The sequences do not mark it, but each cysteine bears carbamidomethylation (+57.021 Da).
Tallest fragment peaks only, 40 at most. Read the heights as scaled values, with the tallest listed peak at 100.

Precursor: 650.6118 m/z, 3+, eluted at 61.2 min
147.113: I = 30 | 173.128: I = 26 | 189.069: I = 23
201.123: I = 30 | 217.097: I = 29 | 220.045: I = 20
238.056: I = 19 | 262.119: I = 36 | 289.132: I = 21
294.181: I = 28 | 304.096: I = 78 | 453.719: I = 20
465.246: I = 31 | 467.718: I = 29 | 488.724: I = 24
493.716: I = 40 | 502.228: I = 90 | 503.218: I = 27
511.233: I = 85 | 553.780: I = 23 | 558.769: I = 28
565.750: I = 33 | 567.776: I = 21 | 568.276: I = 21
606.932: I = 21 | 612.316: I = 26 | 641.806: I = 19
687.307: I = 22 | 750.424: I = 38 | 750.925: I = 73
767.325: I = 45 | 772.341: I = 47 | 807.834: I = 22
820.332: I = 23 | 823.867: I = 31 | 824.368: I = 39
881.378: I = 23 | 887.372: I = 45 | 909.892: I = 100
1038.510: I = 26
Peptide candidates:
1) MGDLCKDDKDCFGNFK - 99%
Modifications: only the fixed ones
Elemental formula: C81H124N22O28S3
Theoretical neutral mass: 1948.8118 Da
Error: +0.9 ppm
Share of listed intensity explained: 50%
Backbone bonds with an ion: 12 of 15
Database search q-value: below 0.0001
Organism: Nematostella vectensis
Annotated peaks: 147.113 -> y1; 189.069 -> b2; 262.119 -> NF internal; 289.132 -> CK internal; 294.181 -> y2; 304.096 -> b3; 465.246 -> y4; 565.750 -> y9++; 606.932 -> y15+++; 612.316 -> y5; 687.307 -> y11++; 767.325 -> y12++; 772.341 -> y6; 820.332 -> b7; 823.867 -> y13++; 824.368 -> y13++ M+1; 881.378 -> y14++; 887.372 -> y7; 909.892 -> y15++

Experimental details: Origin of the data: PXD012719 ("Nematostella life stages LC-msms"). Taxonomy: Nematostella vectensis. The enzyme used for digestion was trypsin. Run on Q Exactive, fragmented with HCD.